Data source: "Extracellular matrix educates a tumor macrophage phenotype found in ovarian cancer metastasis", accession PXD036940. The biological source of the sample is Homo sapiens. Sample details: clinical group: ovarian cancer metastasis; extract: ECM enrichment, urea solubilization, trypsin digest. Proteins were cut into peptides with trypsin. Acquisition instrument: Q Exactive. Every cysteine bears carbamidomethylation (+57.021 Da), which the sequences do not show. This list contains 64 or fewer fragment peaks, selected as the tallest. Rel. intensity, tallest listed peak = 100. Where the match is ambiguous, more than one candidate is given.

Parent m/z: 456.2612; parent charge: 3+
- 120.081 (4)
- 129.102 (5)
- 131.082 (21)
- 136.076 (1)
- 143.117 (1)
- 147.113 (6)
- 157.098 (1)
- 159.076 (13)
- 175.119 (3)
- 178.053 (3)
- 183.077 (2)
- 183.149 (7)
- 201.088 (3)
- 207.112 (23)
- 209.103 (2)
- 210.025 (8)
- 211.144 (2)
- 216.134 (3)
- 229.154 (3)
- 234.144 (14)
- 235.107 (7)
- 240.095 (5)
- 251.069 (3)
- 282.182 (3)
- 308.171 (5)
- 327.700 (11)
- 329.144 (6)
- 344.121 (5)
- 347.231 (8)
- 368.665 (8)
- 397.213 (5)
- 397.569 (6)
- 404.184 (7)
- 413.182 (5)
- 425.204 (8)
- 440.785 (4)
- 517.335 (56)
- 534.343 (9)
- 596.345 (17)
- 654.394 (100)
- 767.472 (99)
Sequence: SAQEALLHGLLSK - very high
Molecular formula: C60H103N17O19
Calculated mass: 1365.7616 Da
Cleavages seen: 8 of 12
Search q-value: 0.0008
Protein's organism: Homo sapiens
Precursor neutral mass: 1365.762 Da
Cleavage: one end was not made by the enzyme
Order taken from the database: S1-A2, Q3-A5, G9-L10
Assigned peaks: 147.11 y1, 234.14 y2, 347.23 y3, 517.34 y5, 654.39 y6, 327.70 y6^2, 767.47 y7, 440.79 y8^2, 159.08 b2, 129.10 y1-H2O, 216.13 y2-H2O, 596.35 y11-NH3^2, 131.08 a2, 183.08 EA-H2O internal, 201.09 EA internal, 308.17 LHG internal, 329.14 AQE internal